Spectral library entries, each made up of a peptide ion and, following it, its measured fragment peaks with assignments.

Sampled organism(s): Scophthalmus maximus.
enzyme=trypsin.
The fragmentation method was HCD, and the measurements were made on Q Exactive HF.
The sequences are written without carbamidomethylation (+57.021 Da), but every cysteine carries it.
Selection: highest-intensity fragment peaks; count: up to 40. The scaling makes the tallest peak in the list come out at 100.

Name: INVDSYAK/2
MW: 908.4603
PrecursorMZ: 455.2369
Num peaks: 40
110.071 11
120.081 11
129.102 20 y1-18
130.086 10 y1-17
136.076 30 immonium Y
141.102 6
147.113 23 y1
157.133 12
175.120 7
183.113 16
186.123 7
200.139 12 a2
211.107 14 b2-17
215.139 18
217.082 7
218.150 17 y2
228.134 38 b2
243.134 12
245.079 6
282.182 6
301.188 8
304.163 6
381.215 10 y3
382.166 7
422.862 8
423.225 6
452.226 10
468.245 29 y4
494.258 8
566.251 7 y5-17
583.272 44 y5
665.325 7
666.362 36
682.340 74 y6
708.332 7
724.312 7
777.385 6
779.358 36 y7-17
795.399 16
796.384 100 y7
Confidence: secure

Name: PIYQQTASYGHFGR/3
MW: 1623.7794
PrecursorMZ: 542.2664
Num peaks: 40
110.071 21 immonium H
129.102 32
136.076 58 immonium Y
145.097 15 internal TA-28
147.113 12
173.092 12 internal TA
175.119 12 y1
181.097 11
183.149 100 a2
199.181 21
211.144 33 b2
227.176 15
232.141 10 y2
258.638 8 y4^2+
288.202 10
292.129 17 internal YQ
357.183 14
364.707 9
374.208 10 b3
379.209 19 y3
412.193 11 y7^2+
516.266 13 y4
533.791 9
553.262 10 y10-18^2+
553.757 17 y10-17^2+
573.289 35 y5
617.289 15 y11-18^2+
617.786 23 y11-17^2+
684.301 9
684.795 11
707.824 22 y12^2+
728.404 28
736.352 21 y6
823.384 43 y7
839.443 8
857.445 17
894.427 27 y8
910.475 12
995.472 27 y9
1123.527 26 y10
Confidence: secure